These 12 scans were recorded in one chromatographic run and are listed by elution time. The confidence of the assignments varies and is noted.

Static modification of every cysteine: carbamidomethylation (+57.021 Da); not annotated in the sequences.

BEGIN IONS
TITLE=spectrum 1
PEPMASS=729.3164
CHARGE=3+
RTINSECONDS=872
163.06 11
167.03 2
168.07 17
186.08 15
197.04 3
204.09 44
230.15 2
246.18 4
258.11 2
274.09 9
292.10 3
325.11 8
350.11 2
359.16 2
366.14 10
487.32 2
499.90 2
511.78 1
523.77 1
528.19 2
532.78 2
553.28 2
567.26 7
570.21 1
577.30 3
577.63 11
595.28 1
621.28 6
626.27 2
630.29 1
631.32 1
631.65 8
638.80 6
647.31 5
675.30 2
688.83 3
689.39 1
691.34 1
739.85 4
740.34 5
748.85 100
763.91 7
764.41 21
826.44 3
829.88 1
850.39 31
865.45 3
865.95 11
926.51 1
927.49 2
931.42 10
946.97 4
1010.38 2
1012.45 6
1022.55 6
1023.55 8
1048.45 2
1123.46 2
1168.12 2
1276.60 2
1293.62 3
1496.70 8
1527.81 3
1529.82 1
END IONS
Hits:
- DNHTHSDIQVK carrying about 892 Da of N-glycan of unsettled composition (prob. 0.90)
Marked peaks: 168.07 HexNAc-2H2O oxonium | 186.08 HexNAc-H2O oxonium | 204.09 HexNAc oxonium | 246.18 y(2) | 350.11 b(3)-NH3 | 366.14 HexHexNAc oxonium | 487.32 y(4) | 523.77 y(9)-H2O 2+ | 528.19 Hex2HexNAc oxonium | 532.78 y(9) 2+ | 567.26 Y2 3+ | 621.28 Y3 3+ | 647.31 Y0 2+ | 675.30 Y4 3+ | 689.39 y(6) | 748.85 Y1 2+ | 826.44 y(7) | 850.39 Y2 2+ | 927.49 y(8) | 931.42 Y3 2+ | 1012.45 Y4 2+ | 1048.45 b(9) | 1293.62 Y0 | 1496.70 Y1

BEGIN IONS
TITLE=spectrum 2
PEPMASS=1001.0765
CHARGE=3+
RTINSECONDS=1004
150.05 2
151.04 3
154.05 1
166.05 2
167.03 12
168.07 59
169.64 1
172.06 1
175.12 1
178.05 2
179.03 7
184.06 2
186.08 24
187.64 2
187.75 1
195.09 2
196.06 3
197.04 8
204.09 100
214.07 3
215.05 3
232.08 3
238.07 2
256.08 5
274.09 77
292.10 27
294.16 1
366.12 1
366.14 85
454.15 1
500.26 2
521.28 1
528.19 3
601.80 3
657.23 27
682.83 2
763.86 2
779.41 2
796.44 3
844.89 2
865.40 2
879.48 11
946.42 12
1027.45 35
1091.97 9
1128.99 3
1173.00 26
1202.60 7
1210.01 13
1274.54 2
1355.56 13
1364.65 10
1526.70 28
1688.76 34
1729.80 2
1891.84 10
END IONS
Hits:
- GHVN(HexNAc4Hex5NeuAc2)ITR (prob. 0.90)
Chemical formula: C117H193N19O71 | Residues whose order the peaks leave open: G1-H2, N4-I5
Marked peaks: 168.07 HexNAc-2H2O oxonium | 175.12 y(1) | 186.08 HexNAc-H2O oxonium | 195.09 b(2) | 204.09 HexNAc oxonium | 274.09 NeuAc-H2O oxonium | 292.10 NeuAc oxonium | 294.16 b(3) | 366.14 HexHexNAc oxonium | 500.26 Y1 2+ | 521.28 b(5) | 528.19 Hex2HexNAc oxonium | 601.80 Y2 2+ | 657.23 HexHexNAcNeuAc oxonium | 682.83 Y3 2+ | 763.86 Y4 2+ | 796.44 Y0 | 844.89 Y5 2+ | 1202.60 Y2 | 1364.65 Y3 | 1526.70 Y4 | 1688.76 Y5

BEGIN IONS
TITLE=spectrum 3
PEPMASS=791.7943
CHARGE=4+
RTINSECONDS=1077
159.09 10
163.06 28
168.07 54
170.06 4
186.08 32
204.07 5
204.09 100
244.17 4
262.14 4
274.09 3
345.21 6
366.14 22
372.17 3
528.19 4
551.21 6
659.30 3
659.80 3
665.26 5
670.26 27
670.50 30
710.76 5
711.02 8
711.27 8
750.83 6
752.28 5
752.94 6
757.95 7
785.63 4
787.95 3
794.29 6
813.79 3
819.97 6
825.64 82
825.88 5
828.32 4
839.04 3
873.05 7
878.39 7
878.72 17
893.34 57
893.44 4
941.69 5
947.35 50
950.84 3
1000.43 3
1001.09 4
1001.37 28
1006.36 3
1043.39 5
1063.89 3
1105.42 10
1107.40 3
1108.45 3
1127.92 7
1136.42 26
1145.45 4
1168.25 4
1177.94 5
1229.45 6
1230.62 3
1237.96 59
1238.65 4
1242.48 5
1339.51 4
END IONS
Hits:
- WGQN(HexNAc2Hex3)CSCHHGGYYNCEDK (prob. 0.90)
Chemical formula: C127H182N32O57S3 | Residues whose order the peaks leave open: G2-Q3, N4-H8, G10-Y12, C15-E16, D17-K18
Marked peaks: 159.09 imm. W | 168.07 HexNAc-2H2O oxonium | 186.08 HexNAc-H2O oxonium | 204.09 HexNAc oxonium | 262.14 y(2) | 366.14 HexHexNAc oxonium | 372.17 b(3) | 528.19 Hex2HexNAc oxonium | 551.21 y(4) | 665.26 y(5) | 670.26 Y2 4+ | 670.50 Y2 4+ isotope | 710.76 Y3 4+ | 757.95 Y0 3+ | 825.64 Y1 3+ | 828.32 y(6) | 893.34 Y2 3+ | 947.35 Y3 3+ | 950.84 y(15) 2+ | 1001.37 Y4 3+ | 1006.36 y(16)-NH3 2+ | 1043.39 y(17) 2+ | 1105.42 y(9) | 1136.42 Y0 2+ | 1237.96 Y1 2+ | 1242.48 y(10) | 1339.51 Y2 2+

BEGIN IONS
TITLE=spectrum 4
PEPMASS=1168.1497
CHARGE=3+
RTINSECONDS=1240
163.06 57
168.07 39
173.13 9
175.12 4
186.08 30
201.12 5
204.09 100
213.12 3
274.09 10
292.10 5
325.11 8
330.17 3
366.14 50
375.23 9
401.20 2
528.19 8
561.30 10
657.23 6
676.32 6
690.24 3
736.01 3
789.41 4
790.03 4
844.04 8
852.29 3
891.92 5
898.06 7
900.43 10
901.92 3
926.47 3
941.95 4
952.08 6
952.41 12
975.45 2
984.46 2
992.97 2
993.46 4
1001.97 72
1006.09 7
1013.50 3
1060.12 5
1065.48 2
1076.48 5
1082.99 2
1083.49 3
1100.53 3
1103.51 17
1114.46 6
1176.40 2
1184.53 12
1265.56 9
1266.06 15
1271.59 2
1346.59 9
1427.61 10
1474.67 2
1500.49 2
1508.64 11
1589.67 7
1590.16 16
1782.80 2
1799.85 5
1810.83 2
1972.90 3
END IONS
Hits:
- SLEAQGNSSHLDADTVR, glycosylated (about 1703 Da of glycan, composition uncertain) (prob. 0.90)
Marked peaks: 168.07 HexNAc-2H2O oxonium | 173.13 a(2) | 175.12 y(1) | 186.08 HexNAc-H2O oxonium | 201.12 b(2) | 204.09 HexNAc oxonium | 330.17 b(3) | 366.14 HexHexNAc oxonium | 375.23 y(3) | 401.20 b(4) | 528.19 Hex2HexNAc oxonium | 561.30 y(5) | 676.32 y(6) | 736.01 Y2 3+ | 789.41 y(7) | 790.03 Y3 3+ | 844.04 Y4 3+ | 898.06 Y5 3+ | 900.43 Y0 2+ | 926.47 y(8) | 1001.97 Y1 2+ | 1013.50 y(9) | 1100.53 y(10) | 1103.51 Y2 2+ | 1184.53 Y3 2+ | 1265.56 Y4 2+ | 1266.06 Y4 2+ isotope | 1271.59 y(12) | 1346.59 Y5 2+ | 1799.85 Y0

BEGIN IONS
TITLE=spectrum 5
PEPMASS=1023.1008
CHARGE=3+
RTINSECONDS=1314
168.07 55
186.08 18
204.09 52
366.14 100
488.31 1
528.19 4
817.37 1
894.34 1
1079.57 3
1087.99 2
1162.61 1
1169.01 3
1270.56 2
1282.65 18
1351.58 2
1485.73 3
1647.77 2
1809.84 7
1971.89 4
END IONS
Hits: unknown

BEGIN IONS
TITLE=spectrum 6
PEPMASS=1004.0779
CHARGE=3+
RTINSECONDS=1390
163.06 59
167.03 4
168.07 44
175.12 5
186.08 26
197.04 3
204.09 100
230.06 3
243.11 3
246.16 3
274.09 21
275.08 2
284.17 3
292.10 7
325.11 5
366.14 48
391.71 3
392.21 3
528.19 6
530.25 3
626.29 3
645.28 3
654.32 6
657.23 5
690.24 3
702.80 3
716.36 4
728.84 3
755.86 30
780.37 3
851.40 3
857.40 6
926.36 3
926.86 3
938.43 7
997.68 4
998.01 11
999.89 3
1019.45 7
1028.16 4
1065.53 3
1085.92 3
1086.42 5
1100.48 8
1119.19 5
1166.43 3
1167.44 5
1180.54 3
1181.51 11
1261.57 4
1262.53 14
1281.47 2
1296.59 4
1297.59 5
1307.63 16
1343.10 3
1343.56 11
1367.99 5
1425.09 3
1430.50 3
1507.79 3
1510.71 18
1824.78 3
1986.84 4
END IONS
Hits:
- NQTLAGEYFHK, glycosylated (about 1703 Da of glycan, composition uncertain) (prob. 0.90)
Marked peaks: 168.07 HexNAc-2H2O oxonium | 186.08 HexNAc-H2O oxonium | 204.09 HexNAc oxonium | 243.11 b(2) | 284.17 y(2) | 366.14 HexHexNAc oxonium | 528.19 Hex2HexNAc oxonium | 654.32 Y0 2+ | 755.86 Y1 2+ | 780.37 y(6) | 851.40 y(7) | 857.40 Y2 2+ | 938.43 Y3 2+ | 1019.45 Y4 2+ | 1065.53 y(9) | 1100.48 Y5 2+ | 1307.63 Y0 | 1510.71 Y1

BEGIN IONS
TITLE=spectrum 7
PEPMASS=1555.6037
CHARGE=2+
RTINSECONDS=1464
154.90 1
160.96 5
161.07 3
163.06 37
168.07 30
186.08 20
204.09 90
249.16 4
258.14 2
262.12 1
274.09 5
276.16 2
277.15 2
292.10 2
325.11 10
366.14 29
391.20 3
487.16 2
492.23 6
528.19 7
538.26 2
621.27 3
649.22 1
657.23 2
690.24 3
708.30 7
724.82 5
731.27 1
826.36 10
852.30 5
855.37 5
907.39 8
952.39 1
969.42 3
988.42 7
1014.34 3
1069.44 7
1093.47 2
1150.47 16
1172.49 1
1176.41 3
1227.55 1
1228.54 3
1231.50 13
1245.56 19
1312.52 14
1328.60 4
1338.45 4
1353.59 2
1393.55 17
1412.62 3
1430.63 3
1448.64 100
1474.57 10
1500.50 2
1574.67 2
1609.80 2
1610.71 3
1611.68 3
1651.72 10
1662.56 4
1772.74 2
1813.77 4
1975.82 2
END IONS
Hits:
- YLNFSESEEK plus an N-glycan near 1865 Da; its composition is open (prob. 0.90)
Marked peaks: 168.07 HexNAc-2H2O oxonium | 186.08 HexNAc-H2O oxonium | 204.09 HexNAc oxonium | 249.16 a(2) | 258.14 y(2)-H2O | 262.12 int NF | 276.16 y(2) | 277.15 b(2) | 366.14 HexHexNAc oxonium | 391.20 b(3) | 492.23 y(4) | 528.19 Hex2HexNAc oxonium | 538.26 b(4) | 621.27 y(5) | 708.30 y(6) | 724.82 Y1 2+ | 826.36 Y2 2+ | 855.37 y(7) | 907.39 Y3 2+ | 969.42 y(8) | 988.42 Y4 2+ | 1069.44 Y5 2+ | 1245.56 Y0 | 1448.64 Y1 | 1651.72 Y2 | 1813.77 Y3 | 1975.82 Y4

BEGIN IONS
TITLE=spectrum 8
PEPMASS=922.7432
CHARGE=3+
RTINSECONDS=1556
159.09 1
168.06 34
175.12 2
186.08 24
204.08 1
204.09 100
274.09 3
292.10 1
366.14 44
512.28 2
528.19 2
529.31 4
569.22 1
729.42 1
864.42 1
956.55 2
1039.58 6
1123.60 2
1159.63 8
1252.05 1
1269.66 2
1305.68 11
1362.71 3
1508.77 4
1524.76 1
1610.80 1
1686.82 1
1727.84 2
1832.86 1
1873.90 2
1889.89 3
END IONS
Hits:
- NLTVPGSLR with an N-glycan of about 1810 Da, composition not settled (prob. 0.90)
Marked peaks: 168.06 HexNAc-2H2O oxonium | 175.12 y(1) | 186.08 HexNAc-H2O oxonium | 204.09 HexNAc oxonium | 366.14 HexHexNAc oxonium | 512.28 y(5)-NH3 | 528.19 Hex2HexNAc oxonium | 529.31 y(5) | 729.42 y(7) | 956.55 Y0 | 1159.63 Y1 | 1305.68 Y1+Fuc | 1362.71 Y2 | 1508.77 Y2+Fuc | 1524.76 Y3 | 1686.82 Y4

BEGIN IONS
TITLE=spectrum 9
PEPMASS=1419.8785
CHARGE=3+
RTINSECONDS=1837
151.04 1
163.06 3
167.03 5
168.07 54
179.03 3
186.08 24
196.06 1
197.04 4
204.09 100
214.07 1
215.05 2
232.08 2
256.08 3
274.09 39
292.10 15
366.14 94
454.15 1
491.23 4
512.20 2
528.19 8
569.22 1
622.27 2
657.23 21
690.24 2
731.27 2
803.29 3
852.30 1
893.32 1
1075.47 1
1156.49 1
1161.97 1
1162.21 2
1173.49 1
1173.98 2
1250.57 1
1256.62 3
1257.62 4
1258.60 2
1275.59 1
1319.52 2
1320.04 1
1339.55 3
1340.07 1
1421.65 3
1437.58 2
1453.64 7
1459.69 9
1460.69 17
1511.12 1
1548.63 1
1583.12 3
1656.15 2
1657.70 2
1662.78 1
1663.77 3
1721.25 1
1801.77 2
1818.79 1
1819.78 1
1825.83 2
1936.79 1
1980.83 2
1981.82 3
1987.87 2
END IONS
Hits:
- LGN(HexNAc5Hex6Fuc1NeuAc3)WSAMPSCK (prob. 0.90)
Chemical formula: C168H269N23O99S2 | Residues whose order the peaks leave open: L1-A6, P8-K11
Marked peaks: 168.07 HexNAc-2H2O oxonium | 186.08 HexNAc-H2O oxonium | 204.09 HexNAc oxonium | 274.09 NeuAc-H2O oxonium | 292.10 NeuAc oxonium | 366.14 HexHexNAc oxonium | 491.23 y(4) | 512.20 HexHexNAcFuc oxonium | 528.19 Hex2HexNAc oxonium | 622.27 y(5) | 657.23 HexHexNAcNeuAc oxonium | 1250.57 Y0 | 1453.64 Y1 | 1818.79 Y3 | 1980.83 Y4 | 1981.82 Y4 isotope

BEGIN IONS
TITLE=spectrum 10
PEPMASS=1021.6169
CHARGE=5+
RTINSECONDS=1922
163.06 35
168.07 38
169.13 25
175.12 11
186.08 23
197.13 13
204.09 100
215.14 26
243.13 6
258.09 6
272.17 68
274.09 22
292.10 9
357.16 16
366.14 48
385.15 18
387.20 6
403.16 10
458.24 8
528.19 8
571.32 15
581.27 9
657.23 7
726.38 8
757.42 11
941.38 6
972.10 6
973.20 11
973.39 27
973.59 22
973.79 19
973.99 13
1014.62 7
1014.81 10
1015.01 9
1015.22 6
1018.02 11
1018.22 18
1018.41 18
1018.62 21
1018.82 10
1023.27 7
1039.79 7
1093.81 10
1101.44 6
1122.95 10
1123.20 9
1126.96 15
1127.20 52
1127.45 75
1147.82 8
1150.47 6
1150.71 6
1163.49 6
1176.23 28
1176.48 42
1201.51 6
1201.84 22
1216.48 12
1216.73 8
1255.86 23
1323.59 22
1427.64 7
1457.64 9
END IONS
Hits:
- HNNDTQHIWESDSNEFSVIADPR, glycosylated (about 2393 Da of glycan, composition uncertain) (prob. 0.90)
Marked peaks: 168.07 HexNAc-2H2O oxonium | 175.12 y(1) | 186.08 HexNAc-H2O oxonium | 204.09 HexNAc oxonium | 272.17 y(2) | 274.09 NeuAc-H2O oxonium | 292.10 NeuAc oxonium | 366.14 HexHexNAc oxonium | 387.20 y(3) | 403.16 int WES | 458.24 y(4) | 528.19 Hex2HexNAc oxonium | 571.32 y(5) | 657.23 HexHexNAcNeuAc oxonium | 757.42 y(7) | 972.10 Y1 3+ | 1039.79 Y2 3+ | 1093.81 Y3 3+ | 1147.82 Y4 3+ | 1201.84 Y5 3+ | 1457.64 Y1 2+

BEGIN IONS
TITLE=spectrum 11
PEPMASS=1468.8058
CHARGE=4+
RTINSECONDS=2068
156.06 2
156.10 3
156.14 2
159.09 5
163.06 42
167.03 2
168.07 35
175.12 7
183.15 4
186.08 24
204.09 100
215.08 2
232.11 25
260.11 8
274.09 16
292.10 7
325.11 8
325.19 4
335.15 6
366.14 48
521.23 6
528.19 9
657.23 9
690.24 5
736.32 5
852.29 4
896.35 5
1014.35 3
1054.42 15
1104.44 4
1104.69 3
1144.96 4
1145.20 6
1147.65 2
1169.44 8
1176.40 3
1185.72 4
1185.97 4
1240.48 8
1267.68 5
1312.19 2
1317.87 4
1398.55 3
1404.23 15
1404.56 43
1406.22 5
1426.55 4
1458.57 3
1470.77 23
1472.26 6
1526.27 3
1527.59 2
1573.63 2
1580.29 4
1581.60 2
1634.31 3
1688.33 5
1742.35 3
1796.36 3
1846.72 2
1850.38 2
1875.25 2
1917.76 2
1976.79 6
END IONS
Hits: unknown

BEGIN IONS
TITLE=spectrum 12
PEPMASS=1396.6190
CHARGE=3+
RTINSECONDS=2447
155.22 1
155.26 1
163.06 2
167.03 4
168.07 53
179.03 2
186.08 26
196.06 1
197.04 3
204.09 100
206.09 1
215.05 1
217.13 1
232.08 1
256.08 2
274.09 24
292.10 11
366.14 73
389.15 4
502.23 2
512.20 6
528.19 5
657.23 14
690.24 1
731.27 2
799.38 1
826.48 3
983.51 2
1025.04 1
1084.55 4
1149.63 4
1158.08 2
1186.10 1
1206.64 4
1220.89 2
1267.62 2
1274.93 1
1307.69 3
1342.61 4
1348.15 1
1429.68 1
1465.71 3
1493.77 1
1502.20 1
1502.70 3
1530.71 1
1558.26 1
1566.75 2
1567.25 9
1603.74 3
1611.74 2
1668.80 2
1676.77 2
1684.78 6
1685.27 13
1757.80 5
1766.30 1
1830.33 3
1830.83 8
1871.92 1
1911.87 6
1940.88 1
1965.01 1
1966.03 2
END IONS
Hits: not identified

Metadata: For digestion, trypsin was used. Ion dissociation was performed by HCD.